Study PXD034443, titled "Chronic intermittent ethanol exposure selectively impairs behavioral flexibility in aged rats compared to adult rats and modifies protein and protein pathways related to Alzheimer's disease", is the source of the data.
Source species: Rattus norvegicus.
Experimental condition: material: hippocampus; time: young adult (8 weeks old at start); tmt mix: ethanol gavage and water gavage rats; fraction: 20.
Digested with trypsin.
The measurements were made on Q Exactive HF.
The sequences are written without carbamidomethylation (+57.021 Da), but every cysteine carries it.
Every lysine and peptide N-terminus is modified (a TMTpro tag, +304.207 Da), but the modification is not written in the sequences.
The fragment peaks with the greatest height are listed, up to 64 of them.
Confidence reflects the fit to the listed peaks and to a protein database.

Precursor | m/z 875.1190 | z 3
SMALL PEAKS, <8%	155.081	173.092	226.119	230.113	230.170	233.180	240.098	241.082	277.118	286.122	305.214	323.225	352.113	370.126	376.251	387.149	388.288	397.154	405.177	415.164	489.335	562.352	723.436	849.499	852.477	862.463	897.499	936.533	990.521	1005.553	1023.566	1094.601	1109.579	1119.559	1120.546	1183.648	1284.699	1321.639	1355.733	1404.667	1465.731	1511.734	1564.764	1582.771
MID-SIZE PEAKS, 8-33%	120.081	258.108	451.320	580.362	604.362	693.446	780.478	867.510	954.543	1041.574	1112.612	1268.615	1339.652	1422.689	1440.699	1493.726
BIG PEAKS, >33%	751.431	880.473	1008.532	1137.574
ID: ALDFEQEMATAASSSSLEK (confidence 99%)
Precursor mass error: +0.3 ppm; Share of listed intensity explained: 94%; Bond coverage: 18 of 18; Peptide ends: one end was not made by the enzyme; Stretches of unproven order: none
Fragment annotation: 120.081 is immonium F | 155.081 is AT-18 internal | 173.092 is AT internal | 230.113 is AAS internal | 240.098 is EQ-18 internal | 258.108 is EQ internal | 277.118 is FE internal | 305.214 is cleaved tag | 376.251 is b1 | 387.149 is EQE internal | 405.177 is FEQ internal | 451.320 is y1 | 489.335 is b2 | 562.352 is y2-18 | 580.362 is y2 | 604.362 is b3 | 693.446 is y3 | 723.436 is a4 | 751.431 is b4 | 780.478 is y4 | 849.499 is y5-18 | 852.477 is a5 | 862.463 is b5-18 | 867.510 is y5 | 880.473 is b5 | 936.533 is y6-18 | 954.543 is y6 | 990.521 is b6-18 | 1008.532 is b6 | 1023.566 is y7-18 | 1041.574 is y7 | 1094.601 is y8-18 | 1109.579 is a7 | 1112.612 is y8 | 1119.559 is b7-18 | 1120.546 is b7-17 | 1137.574 is b7 | 1183.648 is y9 | 1268.615 is b8 | 1284.699 is y10 | 1321.639 is b9-18 | 1339.652 is b9 | 1355.733 is y11 | 1422.689 is b10-18 | 1440.699 is b10 | 1493.726 is b11-18 | 1511.734 is b11 | 1564.764 is b12-18 | 1582.771 is b12